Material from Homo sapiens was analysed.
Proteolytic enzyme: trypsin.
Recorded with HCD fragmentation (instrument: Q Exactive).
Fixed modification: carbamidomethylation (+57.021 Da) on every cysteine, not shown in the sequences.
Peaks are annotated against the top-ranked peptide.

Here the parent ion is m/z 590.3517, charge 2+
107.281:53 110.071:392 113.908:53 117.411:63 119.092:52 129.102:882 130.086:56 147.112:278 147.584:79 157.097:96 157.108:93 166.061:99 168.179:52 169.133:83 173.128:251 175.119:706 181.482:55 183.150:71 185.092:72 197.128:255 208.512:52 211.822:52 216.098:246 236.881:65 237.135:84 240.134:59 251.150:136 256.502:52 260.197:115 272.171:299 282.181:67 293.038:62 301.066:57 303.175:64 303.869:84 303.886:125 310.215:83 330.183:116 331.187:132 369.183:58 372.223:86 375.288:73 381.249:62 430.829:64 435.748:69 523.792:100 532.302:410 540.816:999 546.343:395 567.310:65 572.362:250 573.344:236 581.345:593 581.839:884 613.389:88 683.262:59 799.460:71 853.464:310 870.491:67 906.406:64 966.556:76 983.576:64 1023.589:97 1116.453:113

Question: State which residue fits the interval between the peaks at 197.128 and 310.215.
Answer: That is a gap of 113.087, so it matches leucine or isoleucine (L/I) (residue mass 113.084).

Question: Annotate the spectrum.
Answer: y(1)-H2O at 157.108 | a(2) at 169.133 | y(1) at 175.119 | b(2) at 197.128 | y(2) at 272.171 | int(PLA) at 282.181 | b(3) at 310.215 | b(4) at 381.249 | y(8) 2+ at 435.748 | y(10)-NH3 2+ at 532.302 | y(10) 2+ at 540.816 | b(6) at 567.310 | p-H2O 2+ at 581.345 | p-NH3 2+ at 581.839 | y(5) at 613.389 | y(7) at 799.460 | y(8)-NH3 at 853.464 | y(8) at 870.491 | y(9) at 983.576

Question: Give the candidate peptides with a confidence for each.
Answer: VPLAGEGRKPR
Probability correct: 99%

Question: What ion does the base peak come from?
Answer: That peak, m/z 540.816, is y(10) 2+: the last 10 residues (PLAGEGRKPR), charge 2+.

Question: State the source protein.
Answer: Large ribosomal subunit protein bL9m (MRPL9, Q9BYD2), residues 62 to 72.